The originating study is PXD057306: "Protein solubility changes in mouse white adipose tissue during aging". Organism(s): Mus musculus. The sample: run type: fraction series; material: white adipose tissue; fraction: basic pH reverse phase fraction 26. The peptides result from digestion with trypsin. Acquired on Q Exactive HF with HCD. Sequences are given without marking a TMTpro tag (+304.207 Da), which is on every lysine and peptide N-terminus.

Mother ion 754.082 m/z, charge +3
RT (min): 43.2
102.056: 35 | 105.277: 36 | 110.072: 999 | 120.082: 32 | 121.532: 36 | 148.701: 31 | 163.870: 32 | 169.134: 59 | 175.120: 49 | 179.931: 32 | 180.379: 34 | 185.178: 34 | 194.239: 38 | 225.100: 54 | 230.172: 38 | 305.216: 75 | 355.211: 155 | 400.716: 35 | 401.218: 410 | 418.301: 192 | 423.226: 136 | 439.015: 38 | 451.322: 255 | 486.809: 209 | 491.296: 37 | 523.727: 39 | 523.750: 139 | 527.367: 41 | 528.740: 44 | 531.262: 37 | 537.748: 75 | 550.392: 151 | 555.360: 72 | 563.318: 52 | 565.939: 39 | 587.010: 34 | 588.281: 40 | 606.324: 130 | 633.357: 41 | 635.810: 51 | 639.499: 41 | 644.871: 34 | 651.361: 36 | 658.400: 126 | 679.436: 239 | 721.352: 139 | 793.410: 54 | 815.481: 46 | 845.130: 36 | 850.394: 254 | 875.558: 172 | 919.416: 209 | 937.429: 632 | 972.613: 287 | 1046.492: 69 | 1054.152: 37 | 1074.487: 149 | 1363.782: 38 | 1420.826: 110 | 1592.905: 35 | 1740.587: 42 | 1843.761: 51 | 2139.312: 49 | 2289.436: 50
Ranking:
#1 WDDESHITPPVEVK [confident, 99%]
Modified residues: only the fixed ones | Theoretical neutral mass: 2259.2032 Da | Matched intensity: 63% | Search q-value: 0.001 | Residues the ladder does not order: I7-T8, P10-V11
Fragment annotation:
102.06 imm E
110.07 imm H
225.10 internal SH
305.22 intact tag
423.23 internal PPVE
451.32 y1
486.81 y6 2+
491.30 b1
528.74 b6-H2O 2+
537.75 b6 2+
550.39 y2
606.32 b2
635.81 b8-H2O 2+
679.44 y3
721.35 b3
850.39 b4
875.56 y5
919.42 b5-H2O
937.43 b5
972.61 y6
1046.49 a6
1074.49 b6